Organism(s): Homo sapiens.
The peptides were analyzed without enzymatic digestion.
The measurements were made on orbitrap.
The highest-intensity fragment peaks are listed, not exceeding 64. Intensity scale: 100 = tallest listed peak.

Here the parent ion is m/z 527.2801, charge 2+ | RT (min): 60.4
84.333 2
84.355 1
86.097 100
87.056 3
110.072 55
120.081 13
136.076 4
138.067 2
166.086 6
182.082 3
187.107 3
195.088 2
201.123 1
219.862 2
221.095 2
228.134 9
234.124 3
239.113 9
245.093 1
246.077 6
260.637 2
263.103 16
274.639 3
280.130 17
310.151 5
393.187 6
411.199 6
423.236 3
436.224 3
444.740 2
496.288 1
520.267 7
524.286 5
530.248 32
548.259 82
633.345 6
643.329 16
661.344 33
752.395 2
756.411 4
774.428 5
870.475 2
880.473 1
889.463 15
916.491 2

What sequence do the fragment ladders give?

The 2+ precursor at m/z 527.2801 corresponds to a neutral mass of 1052.546 Da.

Start at 19.018 (water plus a proton) and follow the y series from the C-terminus:
y1 166.086: +147.068 = F
y2 280.130: +114.044 = N
y 916.491: +636.361 = residues left unassigned
Spacing between the final y ion and MH+: 137.06 = H

b ladder from the N-terminus, baseline proton = 1.007:
b2 239.113: +238.106 = a gap that may be H + T (this step gives no order)
b3 310.151: +71.038 = A
b4 411.199: +101.048 = T
b5 548.259: +137.060 = H
b6 661.344: +113.085 = L/I
b7 774.428: +113.084 = L/I
What is left from the last b ion to MH+ less water: 261.11 = a gap that may be F + N (this step gives no order)

Given the precursor mass, the b ion at 239.113 and the y ion at 916.491 break bonds that are 101.04 apart: T

Record: peptide HTATHILNF, matched; mass 1052.540 Da, calculated. Note that the steps do not separate L from I.

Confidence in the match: almost certain, 99%
Peak assignments: 166.086 [y1] | 280.130 [y2] | 916.491 [y8] | 239.113 [b2] | 310.151 [b3] | 411.199 [b4] | 548.259 [b5] | 661.344 [b6] | 774.428 [b7] | 444.740 [b8++] | 263.103 [y2-NH3] | 393.187 [b4-H2O] | 530.248 [b5-H2O] | 643.329 [b6-H2O] | 756.411 [b7-H2O] | 436.224 [b8-NH3++] | 520.267 [a5] | 633.345 [a6] | 228.134 [LN internal] | 423.236 [ATHI internal] | 86.097 [L/I immonium] | 87.056 [N immonium] | 110.072 [H immonium] | 120.081 [F immonium]